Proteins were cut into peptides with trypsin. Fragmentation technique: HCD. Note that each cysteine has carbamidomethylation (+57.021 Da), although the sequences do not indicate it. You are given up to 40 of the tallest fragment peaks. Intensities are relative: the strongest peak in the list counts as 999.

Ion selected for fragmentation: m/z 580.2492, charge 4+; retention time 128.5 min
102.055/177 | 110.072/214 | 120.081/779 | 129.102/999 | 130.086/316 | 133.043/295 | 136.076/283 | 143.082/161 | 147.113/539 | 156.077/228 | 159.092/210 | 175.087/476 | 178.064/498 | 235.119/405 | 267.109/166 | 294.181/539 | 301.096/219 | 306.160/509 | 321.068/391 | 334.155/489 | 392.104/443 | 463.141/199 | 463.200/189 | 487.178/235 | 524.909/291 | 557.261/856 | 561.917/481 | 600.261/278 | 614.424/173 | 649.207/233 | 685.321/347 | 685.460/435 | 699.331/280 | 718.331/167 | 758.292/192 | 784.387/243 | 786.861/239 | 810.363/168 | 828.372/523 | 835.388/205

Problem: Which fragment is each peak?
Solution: [(129.102, "y1-18"), (557.261, "y13^3"), (120.081, "imm(F)"), (147.113, "y1"), (294.181, "y2"), (334.155, "y5-18^2"), (392.104, "b3"), (235.119, "int(PH)"), (321.068, "b2"), (685.321, "y5"), (130.086, "y1-17"), (133.043, "a1"), (524.909, "y12^3"), (136.076, "imm(Y)"), (784.387, "y6"), (786.861, "y12^2"), (649.207, "b6"), (110.072, "imm(H)"), (835.388, "y13^2"), (463.141, "b4"), (758.292, "int(PHECYA)"), (102.055, "imm(E)"), (718.331, "y11^2"), (267.109, "int(HE)"), (143.082, "int(AA)")]

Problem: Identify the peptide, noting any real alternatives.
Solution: CCAAADPHECYAKVFDEFK
Chance of being right: 0.99

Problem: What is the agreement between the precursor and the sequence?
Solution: m/z (calc) = 580.2473; error = +3.2 ppm.

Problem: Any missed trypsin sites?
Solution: 1, after K13.